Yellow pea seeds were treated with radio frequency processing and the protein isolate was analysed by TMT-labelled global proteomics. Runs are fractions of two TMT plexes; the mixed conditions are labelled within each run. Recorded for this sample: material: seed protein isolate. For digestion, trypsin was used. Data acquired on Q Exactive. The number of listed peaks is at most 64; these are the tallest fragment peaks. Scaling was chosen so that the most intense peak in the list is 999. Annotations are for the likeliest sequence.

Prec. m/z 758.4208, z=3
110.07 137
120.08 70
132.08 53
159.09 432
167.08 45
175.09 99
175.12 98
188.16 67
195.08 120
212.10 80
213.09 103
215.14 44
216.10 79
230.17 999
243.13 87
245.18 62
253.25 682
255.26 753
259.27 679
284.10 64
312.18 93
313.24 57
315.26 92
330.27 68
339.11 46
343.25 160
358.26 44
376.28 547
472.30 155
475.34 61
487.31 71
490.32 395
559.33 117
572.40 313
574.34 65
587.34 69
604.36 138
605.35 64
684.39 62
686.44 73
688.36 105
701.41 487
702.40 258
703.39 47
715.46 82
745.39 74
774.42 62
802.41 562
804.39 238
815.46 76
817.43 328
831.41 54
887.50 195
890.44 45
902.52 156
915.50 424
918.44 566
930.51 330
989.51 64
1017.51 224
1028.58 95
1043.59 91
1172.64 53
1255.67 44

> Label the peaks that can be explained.
intact tag = 230.17, a_1 = 315.26, b_1 = 343.25, y_1-H2O = 358.26, y_1 = 376.28, y_2 = 475.34, b_3 = 487.31, y_3 = 572.40, b_4 = 574.34, y_4 = 686.44, b_6 = 804.39, a_7 = 890.44, b_7 = 918.44, a_8 = 989.51, b_8 = 1017.51

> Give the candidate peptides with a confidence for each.
(+229.16)-LSGSDDNVISQIENPVK(+229.16) (very high, 99%)

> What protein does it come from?
Convicilin (CVCA, P13915, Pisum sativum), residues 505 to 521 (not unique: other genes encoding it, 2).

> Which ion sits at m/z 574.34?
The peak at m/z 574.34 comes from b_4, that is, the first 4 residues (LSGS), charge 1+.

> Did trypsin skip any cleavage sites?
No site was missed.